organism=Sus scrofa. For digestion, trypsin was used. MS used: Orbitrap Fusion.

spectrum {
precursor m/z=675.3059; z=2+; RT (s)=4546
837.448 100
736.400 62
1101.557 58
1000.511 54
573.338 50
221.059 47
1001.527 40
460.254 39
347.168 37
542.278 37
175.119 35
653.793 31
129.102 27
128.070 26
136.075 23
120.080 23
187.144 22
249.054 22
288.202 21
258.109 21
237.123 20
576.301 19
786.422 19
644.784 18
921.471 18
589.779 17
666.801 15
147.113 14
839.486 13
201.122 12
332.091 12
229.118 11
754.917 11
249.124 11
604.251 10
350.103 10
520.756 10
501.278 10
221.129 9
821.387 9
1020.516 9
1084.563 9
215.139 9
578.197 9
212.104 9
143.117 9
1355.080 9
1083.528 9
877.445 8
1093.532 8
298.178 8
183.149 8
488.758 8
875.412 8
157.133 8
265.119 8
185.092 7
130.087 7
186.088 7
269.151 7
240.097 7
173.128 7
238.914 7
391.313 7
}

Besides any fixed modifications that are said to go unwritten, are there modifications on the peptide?
Yes, record carboxymethylation on C2.

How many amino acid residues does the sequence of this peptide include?
It contains 11 residues.

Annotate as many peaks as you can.
175.119 = y1, 347.168 = y3, 460.254 = y4, 573.338 = y5, 736.400 = y6, 837.448 = y7, 1000.511 = y8, 1101.557 = y9, 249.054 = b2, 350.103 = b3, 542.278 = y9-H2O^2, 332.091 = b3-H2O, 221.059 = a2, 237.123 = TY-CO internal, 265.119 = TY internal, 136.075 = Imm-Y

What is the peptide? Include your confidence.
SC[Carboxymethyl]TYTYLLGDR
Chance of being right: 99%

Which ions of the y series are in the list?
y1, y3, y4, y5, y6, y7, y8 and y9.

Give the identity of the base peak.
The peak at m/z 837.448 is y7: the last 7 residues (TYLLGDR), charge 1+.

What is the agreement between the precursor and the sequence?
The theoretical value, m/z 675.3057, yields a relative error of +0.2 ppm.

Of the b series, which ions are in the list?
b2 and b3.